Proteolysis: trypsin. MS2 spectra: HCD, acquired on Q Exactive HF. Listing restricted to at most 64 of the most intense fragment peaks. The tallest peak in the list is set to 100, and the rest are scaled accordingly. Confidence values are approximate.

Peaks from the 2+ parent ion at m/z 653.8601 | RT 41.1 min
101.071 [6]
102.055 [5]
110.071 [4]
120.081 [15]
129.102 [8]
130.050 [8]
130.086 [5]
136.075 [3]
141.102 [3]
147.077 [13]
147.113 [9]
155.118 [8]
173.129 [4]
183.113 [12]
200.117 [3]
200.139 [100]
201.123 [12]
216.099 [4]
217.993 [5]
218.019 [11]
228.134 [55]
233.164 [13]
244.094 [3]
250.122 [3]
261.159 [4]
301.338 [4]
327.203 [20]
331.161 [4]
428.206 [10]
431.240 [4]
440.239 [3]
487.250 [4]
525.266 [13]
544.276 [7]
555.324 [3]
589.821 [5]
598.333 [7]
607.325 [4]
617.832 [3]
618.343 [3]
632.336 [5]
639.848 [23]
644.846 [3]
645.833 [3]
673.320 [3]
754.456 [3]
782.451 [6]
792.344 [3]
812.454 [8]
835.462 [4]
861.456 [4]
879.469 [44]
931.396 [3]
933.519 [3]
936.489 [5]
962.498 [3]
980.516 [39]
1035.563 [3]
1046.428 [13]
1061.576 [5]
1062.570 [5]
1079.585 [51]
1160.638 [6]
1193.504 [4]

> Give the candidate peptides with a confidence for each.
NIVTPRTPPPSQ
Certainty: 99%

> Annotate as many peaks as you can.
101.071 = imm(Q) | 130.050 = y1-NH3 | 147.077 = y1 | 173.129 = int(VT-CO) | 183.113 = int(VT-H2O) | 200.139 = a2 | 201.123 = int(VT) | 216.099 = y2-H2O | 228.134 = b2 | 327.203 = b3 | 331.161 = y3 | 440.239 = y8(2+) | 525.266 = y5 | 754.456 = a7 | 782.451 = b7 | 861.456 = y8-H2O | 879.469 = y8 | 962.498 = y9-H2O | 980.516 = y9 | 1061.576 = y10-H2O | 1079.585 = y10 | 1160.638 = b11